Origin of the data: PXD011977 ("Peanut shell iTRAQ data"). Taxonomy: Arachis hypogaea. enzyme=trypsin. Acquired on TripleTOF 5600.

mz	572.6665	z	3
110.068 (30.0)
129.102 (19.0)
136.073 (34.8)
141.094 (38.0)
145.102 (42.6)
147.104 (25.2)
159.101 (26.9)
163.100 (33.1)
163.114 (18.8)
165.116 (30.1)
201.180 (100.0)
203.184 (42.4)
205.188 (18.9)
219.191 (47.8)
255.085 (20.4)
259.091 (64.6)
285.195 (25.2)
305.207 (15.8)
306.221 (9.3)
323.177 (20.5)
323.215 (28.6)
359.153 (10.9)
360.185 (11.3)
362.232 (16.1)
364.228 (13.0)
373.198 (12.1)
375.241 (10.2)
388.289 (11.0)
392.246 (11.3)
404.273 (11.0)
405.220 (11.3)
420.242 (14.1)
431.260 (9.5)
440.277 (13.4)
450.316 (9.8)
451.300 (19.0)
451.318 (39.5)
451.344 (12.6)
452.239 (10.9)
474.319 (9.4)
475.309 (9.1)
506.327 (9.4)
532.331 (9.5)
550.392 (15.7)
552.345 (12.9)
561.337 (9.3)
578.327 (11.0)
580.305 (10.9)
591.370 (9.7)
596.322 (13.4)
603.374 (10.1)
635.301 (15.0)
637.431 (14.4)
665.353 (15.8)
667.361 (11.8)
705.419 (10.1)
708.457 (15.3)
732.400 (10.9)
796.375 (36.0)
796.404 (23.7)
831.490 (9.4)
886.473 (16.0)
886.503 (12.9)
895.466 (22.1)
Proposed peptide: (+304.21)-M(+15.99)GATDVIASVK(+304.21)
Match confidence: 90%
Modifications: an iTRAQ 8-plex tag on the N-terminus, oxidation on M1 and an iTRAQ 8-plex tag on K11 | Molecular formula: C60[13C]14H130N18[15N]2O23S | Monoisotopic mass: 1714.9749 Da | Precursor error: +1.6 ppm | Matched intensity: 13% | Bonds covered: 8 of 10 | Measured neutral mass: 1714.978 Da | Stretches of unproven order: G2-A3, T4-D5
Peak annotations:
110.068 (30.0) (unknown)
129.102 (19.0) (unknown)
136.073 (34.8) (unknown)
141.094 (38.0) (unknown)
145.102 (42.6) (unknown)
147.104 (25.2) (unknown)
159.101 (26.9) (unknown)
163.100 (33.1) (unknown)
163.114 (18.8) (unknown)
165.116 (30.1) (unknown)
201.180 (100.0) (unknown)
203.184 (42.4) (unknown)
205.188 (18.9) (unknown)
219.191 (47.8) (unknown)
255.085 (20.4) (unknown)
259.091 (64.6) (unknown)
285.195 (25.2) (unknown)
305.207 (15.8) (unknown)
306.221 (9.3) (unknown)
323.177 (20.5) (unknown)
323.215 (28.6) (unknown)
359.153 (10.9) (unknown)
360.185 (11.3) (unknown)
362.232 (16.1) (unknown)
364.228 (13.0) (unknown)
373.198 (12.1) (unknown)
375.241 (10.2) (unknown)
388.289 (11.0) (unknown)
392.246 (11.3) (unknown)
404.273 (11.0) (unknown)
405.220 (11.3) (unknown)
420.242 (14.1) (unknown)
431.260 (9.5) (unknown)
440.277 (13.4) (unknown)
450.316 (9.8) (unknown)
451.300 (19.0) (unknown)
451.318 (39.5) (y1)
451.344 (12.6) (unknown)
452.239 (10.9) (b1)
474.319 (9.4) (unknown)
475.309 (9.1) (unknown)
506.327 (9.4) (unknown)
532.331 (9.5) (unknown)
550.392 (15.7) (y2)
552.345 (12.9) (unknown)
561.337 (9.3) (unknown)
578.327 (11.0) (unknown)
580.305 (10.9) (b3)
591.370 (9.7) (unknown)
596.322 (13.4) (unknown)
603.374 (10.1) (unknown)
635.301 (15.0) (unknown)
637.431 (14.4) (y3)
665.353 (15.8) (unknown)
667.361 (11.8) (unknown)
705.419 (10.1) (unknown)
708.457 (15.3) (y4)
732.400 (10.9) (unknown)
796.375 (36.0) (b5)
796.404 (23.7) (unknown)
831.490 (9.4) (unknown)
886.473 (16.0) (unknown)
886.503 (12.9) (unknown)
895.466 (22.1) (b6)